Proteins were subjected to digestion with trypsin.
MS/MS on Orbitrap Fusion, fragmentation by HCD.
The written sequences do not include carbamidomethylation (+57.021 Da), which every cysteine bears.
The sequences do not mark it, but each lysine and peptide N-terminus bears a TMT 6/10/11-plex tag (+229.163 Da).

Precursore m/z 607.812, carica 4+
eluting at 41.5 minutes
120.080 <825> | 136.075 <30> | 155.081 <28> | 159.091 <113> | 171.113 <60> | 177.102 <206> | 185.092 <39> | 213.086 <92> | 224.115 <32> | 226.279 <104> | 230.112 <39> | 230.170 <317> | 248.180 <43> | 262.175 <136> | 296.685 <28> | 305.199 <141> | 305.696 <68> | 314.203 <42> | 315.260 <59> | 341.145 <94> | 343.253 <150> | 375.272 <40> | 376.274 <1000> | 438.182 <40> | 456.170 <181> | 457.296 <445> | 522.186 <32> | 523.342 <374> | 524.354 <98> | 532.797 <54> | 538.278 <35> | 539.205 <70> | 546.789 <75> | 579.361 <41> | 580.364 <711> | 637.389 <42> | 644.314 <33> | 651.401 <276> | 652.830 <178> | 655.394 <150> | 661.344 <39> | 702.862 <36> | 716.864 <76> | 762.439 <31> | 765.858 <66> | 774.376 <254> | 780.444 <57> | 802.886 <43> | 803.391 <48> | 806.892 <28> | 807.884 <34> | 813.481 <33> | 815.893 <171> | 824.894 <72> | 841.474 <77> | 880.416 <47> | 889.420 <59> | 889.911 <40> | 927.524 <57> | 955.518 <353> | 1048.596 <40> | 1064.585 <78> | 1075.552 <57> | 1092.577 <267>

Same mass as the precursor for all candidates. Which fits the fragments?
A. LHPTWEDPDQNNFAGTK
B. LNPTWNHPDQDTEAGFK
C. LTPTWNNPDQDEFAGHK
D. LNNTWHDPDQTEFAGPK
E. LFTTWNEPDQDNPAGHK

B fits best. Compare the matched b and y ions: 2 for A, 18 for B, 2 for C, 3 for D and 2 for E.

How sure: very strong, 99%
Peak annotations:
- imm(F), 120.080
- imm(W), 159.091
- int. PD-28, 185.092
- int. PD, 213.086
- intact tag, 230.170
- y2^2+, 262.175
- a1, 315.260
- int. PDQ, 341.145
- b1, 343.253
- y1, 376.274
- int. PDQD, 456.170
- b2, 457.296
- y2, 523.342
- b7-17^2+, 538.278
- b7^2+, 546.789
- y3, 580.364
- b4-18, 637.389
- b9-17^2+, 644.314
- y4, 651.401
- b9^2+, 652.830
- b4, 655.394
- b10^2+, 716.864
- y5-18, 762.439
- b11-17^2+, 765.858
- b11^2+, 774.376
- y5, 780.444
- a5, 813.481
- b12-18^2+, 815.893
- b12^2+, 824.894
- b5, 841.474
- b13-18^2+, 880.416
- b13^2+, 889.420
- a6, 927.524
- b6, 955.518
- a7, 1064.585
- b7-17, 1075.552
- b7, 1092.577